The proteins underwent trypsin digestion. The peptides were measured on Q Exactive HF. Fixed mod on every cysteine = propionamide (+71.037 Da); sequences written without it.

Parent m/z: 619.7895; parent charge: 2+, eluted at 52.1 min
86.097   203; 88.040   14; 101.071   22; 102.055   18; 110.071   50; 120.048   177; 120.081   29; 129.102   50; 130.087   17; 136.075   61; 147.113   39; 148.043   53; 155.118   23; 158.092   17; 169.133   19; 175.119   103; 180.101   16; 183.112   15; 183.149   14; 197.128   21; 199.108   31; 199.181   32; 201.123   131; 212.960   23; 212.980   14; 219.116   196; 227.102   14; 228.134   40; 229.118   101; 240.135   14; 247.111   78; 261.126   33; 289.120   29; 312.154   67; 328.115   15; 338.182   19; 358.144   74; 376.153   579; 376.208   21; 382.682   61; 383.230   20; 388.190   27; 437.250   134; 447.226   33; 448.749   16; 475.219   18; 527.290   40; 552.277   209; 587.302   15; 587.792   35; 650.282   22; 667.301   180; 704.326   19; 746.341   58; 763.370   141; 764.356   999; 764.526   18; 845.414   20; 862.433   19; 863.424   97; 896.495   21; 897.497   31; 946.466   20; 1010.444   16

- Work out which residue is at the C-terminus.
  R = arginine.

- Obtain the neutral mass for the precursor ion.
  By the relation M = (m/z − 1.00728) × 2, M is 1237.564 Da.

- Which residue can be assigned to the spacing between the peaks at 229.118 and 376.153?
  Taking the difference yields 147.035, in agreement with methionine (M) with oxidation, residue mass 147.035.

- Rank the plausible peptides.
  1. DLM(ox)VPN(deam)DVYR: 99%

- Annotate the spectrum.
  175.119 [y_1]; 338.182 [y_2]; 437.250 [y_3]; 552.277 [y_4]; 667.301 [y_5]; 764.356 [y_6]; 382.682 [y_6 2+]; 863.424 [y_7]; 229.118 [b_2]; 376.153 [b_3]; 475.219 [b_4]; 158.092 [y_1-NH3]; 650.282 [y_5-NH3]; 746.341 [y_6-H2O]; 845.414 [y_7-H2O]; 946.466 [y_8-CH4SO]; 312.154 [b_3-CH4SO]; 358.144 [b_3-H2O]; 88.040 [a_1]; 201.123 [a_2]; 447.226 [a_4]; 587.792 [precursor-CH4SO 2+]; 169.133 [internal VP-CO]; 197.128 [internal VP]; 219.116 [internal M(ox)V-CO]; 247.111 [internal M(ox)V]; 261.126 [internal LM(ox)]; 328.115 [internal PN(deam)D]; 86.097 [immonium L/I]; 136.075 [immonium Y]

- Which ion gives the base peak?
  m/z 764.356 = y_6; the last 6 residues (PNDVYR), charge 1+.

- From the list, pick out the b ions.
  b2, b3 and b4.